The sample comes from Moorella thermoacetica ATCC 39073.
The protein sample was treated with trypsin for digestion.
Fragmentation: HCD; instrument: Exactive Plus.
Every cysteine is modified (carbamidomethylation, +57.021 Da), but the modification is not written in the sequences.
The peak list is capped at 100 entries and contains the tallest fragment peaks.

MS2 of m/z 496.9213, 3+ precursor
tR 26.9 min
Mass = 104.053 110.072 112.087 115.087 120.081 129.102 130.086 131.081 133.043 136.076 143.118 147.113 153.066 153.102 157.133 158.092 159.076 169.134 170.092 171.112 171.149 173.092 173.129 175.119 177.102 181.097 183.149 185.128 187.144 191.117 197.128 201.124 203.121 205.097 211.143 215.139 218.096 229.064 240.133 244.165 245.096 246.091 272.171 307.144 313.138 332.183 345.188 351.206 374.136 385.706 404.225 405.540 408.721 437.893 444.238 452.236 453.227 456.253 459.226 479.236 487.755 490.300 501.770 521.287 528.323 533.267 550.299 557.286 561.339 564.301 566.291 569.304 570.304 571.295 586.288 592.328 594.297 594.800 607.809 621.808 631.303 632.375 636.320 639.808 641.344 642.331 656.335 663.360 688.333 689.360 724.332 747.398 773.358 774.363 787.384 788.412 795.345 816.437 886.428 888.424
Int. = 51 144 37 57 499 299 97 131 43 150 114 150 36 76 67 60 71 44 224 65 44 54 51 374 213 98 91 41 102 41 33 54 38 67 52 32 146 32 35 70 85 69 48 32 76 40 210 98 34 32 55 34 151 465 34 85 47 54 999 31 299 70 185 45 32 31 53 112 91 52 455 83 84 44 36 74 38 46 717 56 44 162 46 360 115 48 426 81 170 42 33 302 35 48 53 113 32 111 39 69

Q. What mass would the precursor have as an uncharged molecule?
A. A neutral mass of 1487.742 Da follows from (m/z − 1.00728) × 3.

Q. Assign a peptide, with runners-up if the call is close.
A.
- LPM[Oxidation]EVVDRETQR (firm)

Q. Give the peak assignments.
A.
mz,ion
459.226,y11+++
607.809,y10-CH4SO++
566.291,y9++
656.335,y11-CH4SO++
175.119,y1+
639.808,y10++
345.188,y5++
501.770,y8++
688.333,y11++
557.286,y9-H2O++
183.149,a2+
452.236,y7++
158.092,y1-NH3+
404.225,y3+
211.143,b2+
104.053,immonium M
886.428,y7-NH3+
112.087,immonium R-NH3
586.288,b5+
374.136,int(PM[Oxidation]E)
533.267,y4+